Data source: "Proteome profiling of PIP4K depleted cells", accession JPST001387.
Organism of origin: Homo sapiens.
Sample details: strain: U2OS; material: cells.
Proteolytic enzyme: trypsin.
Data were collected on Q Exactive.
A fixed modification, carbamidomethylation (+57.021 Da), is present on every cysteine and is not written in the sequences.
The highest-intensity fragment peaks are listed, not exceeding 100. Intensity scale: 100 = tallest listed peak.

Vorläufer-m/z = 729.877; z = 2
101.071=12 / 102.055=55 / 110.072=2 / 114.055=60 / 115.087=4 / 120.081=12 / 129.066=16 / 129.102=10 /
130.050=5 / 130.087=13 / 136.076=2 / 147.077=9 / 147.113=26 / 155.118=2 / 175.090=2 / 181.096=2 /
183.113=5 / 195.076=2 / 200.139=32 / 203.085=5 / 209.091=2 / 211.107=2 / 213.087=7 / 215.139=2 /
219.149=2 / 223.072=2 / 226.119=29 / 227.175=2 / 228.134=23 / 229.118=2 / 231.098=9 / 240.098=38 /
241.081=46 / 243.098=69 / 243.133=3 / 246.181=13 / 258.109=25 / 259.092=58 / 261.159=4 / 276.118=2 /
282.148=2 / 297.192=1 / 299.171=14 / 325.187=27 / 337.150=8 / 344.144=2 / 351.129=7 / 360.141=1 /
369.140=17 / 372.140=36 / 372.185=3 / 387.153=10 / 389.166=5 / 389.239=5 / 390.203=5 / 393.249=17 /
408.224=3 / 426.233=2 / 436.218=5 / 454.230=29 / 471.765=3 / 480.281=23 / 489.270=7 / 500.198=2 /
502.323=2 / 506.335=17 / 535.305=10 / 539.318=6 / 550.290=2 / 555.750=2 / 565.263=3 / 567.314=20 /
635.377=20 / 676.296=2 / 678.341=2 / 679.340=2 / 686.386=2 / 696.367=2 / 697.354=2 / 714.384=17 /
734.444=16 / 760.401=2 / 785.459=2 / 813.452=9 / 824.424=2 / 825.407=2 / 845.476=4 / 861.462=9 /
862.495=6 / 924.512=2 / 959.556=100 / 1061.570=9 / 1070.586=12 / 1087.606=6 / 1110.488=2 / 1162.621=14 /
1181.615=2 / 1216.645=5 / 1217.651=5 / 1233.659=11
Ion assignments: Imm-Q (101.071); Imm-E (102.055); b1+ (114.055); Imm-F (120.081); y1-H2O+ (129.102); y1-NH3+ (130.087); y1+ (147.113); b2+ (243.098); y2+ (246.181); internal PQV (325.187); a3+ (344.144); internal EEQ-H2O (369.140); b3+ (372.140); internal EEQ (387.153); internal ELF (390.203); y3+ (393.249); internal PQVE (454.230); y8-NH3++ (471.765); y8++ (480.281); internal VELF (489.270); b4+ (500.198); y4+ (506.335); y9-H2O++ (535.305); internal PQVEL (567.314); y5+ (635.377); internal PQVELF (714.384); y6+ (734.444); y7-NH3+ (845.476); y7+ (862.495); y8+ (959.556); y9-NH3+ (1070.586); y9+ (1087.606)
Assignment: [Acetyl]-AEEQPQVELFVK
Chance of being right: 99%
PTMs: acetylation on the N-terminus
Matched intensity: 57%
Backbone bonds with an ion: 11 of 11
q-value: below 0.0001
From protein: Chloride intracellular channel protein 1 (CLIC1, O00299)
Position in protein: 2-13
Neutral mass: 1457.739 Da